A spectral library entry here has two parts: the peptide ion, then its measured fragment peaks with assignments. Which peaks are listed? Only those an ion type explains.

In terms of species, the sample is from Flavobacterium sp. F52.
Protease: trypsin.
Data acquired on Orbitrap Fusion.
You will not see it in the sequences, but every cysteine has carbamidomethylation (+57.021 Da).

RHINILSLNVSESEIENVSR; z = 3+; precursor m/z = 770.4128
[262.150]=9.2 y2
[408.745]=10.4 b7-18^2
[417.747]=8.2 b7^2
[465.285]=16.5 b8-18^2
[475.260]=13.9 y4
[531.312]=100.0 b9^2
[575.272]=7.7 y10^2
[580.846]=51.1 b10^2
[604.303]=36.3 y5
[615.357]=12.1 b11-18^2
[624.360]=24.0 b11^2
[634.374]=9.4 b5
[679.879]=34.2 b12-18^2
[688.884]=15.1 b12^2
[689.382]=18.0 b12^2+i
[717.386]=37.1 y6
[732.397]=9.2 b13^2
[747.460]=17.9 b6
[764.400]=8.8 precursor-18^3
[764.732]=29.1 precursor-17^3
[787.916]=16.0 b14-18^2
[796.917]=22.0 b14^2
[834.493]=12.8 b7
[846.427]=15.3 y7
[853.464]=13.9 b15^2
[933.459]=32.7 y8
[947.573]=8.9 b8
[1061.618]=10.9 b9
[1062.499]=13.7 y9
[1149.533]=27.7 y10
ID confidence: firm

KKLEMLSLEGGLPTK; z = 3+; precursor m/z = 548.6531
[345.212]=71.4 y3
[372.225]=9.2 b6^2
[458.290]=21.9 y4
[499.326]=9.1 b4
[536.809]=12.1 b9^2
[572.341]=100.0 y6
[630.364]=24.3 b5
[683.371]=19.8 y7-18
[701.380]=81.1 y7
[743.445]=26.9 b6
[796.444]=10.4 y8-18
[814.464]=32.2 y8
[830.477]=18.0 b7
[901.494]=17.7 y9
ID confidence: firm

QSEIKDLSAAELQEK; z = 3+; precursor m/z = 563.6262
[276.155]=8.9 y2
[342.662]=11.4 b6-17^2
[386.203]=12.7 y3-18
[387.186]=19.3 y3-17
[398.713]=11.4 b7-18^2
[442.721]=12.1 b8-17^2
[486.750]=8.3 b9^2
[517.296]=46.7 y4
[557.622]=66.0 precursor-18^3
[557.955]=74.0 precursor-17^3
[628.329]=10.8 y5-18
[646.339]=57.7 y5
[672.874]=12.2 y12^2
[683.336]=9.2 b6-18
[684.322]=43.2 b6-17
[699.366]=14.2 y6-18
[717.377]=100.0 y6
[728.383]=11.1 y13-18^2
[737.388]=12.1 y13^2
[788.417]=38.7 y7
[797.404]=15.5 b7-17
[814.428]=43.4 b7
[875.445]=41.9 y8
ID confidence: firm